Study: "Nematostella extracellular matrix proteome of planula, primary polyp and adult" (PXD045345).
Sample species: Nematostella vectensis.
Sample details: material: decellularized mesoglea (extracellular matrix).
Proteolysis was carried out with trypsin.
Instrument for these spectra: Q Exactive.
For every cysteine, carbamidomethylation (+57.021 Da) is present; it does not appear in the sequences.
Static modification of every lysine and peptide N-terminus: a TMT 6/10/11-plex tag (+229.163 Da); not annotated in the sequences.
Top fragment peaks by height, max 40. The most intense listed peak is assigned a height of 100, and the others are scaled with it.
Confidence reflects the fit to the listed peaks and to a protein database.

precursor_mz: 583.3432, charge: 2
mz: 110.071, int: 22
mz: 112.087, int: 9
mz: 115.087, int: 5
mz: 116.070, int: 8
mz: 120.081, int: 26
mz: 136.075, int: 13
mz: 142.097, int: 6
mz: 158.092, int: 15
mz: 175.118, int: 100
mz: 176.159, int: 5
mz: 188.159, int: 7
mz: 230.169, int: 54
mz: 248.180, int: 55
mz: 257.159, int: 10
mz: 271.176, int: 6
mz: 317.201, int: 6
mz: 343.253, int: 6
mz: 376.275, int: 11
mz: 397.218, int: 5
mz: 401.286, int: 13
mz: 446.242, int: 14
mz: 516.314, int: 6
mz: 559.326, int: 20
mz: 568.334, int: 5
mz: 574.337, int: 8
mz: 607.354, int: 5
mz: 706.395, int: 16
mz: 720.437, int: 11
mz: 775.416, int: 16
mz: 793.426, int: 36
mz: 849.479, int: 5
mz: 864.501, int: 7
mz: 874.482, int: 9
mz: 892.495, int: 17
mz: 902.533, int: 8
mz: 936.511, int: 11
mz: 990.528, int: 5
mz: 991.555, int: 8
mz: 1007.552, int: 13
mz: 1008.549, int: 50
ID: SELFSVVR
Posterior probability: 99%
Mods: only the fixed ones | Chemical formula: C50[13C]4H89N12[15N]O15 | Monoisotopic mass: 1164.6706 Da | Error: +1.1 ppm | Backbone bonds with an ion: 7 of 7 | From protein: Endonuclease/exonuclease/phosphatase domain-containing protein (NEMVEDRAFT_v1g35381, A7RLW7) | Organism: Nematostella vectensis | Neutral mass: 1164.672 Da
Labelled peaks: 175.118 [y1]; 607.354 [y5]; 720.437 [y6]; 849.479 [y7]; 317.201 [b1]; 446.242 [b2]; 559.326 [b3]; 706.395 [b4]; 793.426 [b5]; 892.495 [b6]; 991.555 [b7]; 158.092 [y1-NH3]; 257.159 [y2-NH3]; 775.416 [b5-H2O]; 874.482 [b6-H2O]; 864.501 [a6]; 574.337 [prec-H2O 2+]; 112.087 [imm. R-NH3]; 120.081 [imm. F]; 230.169 [whole tag]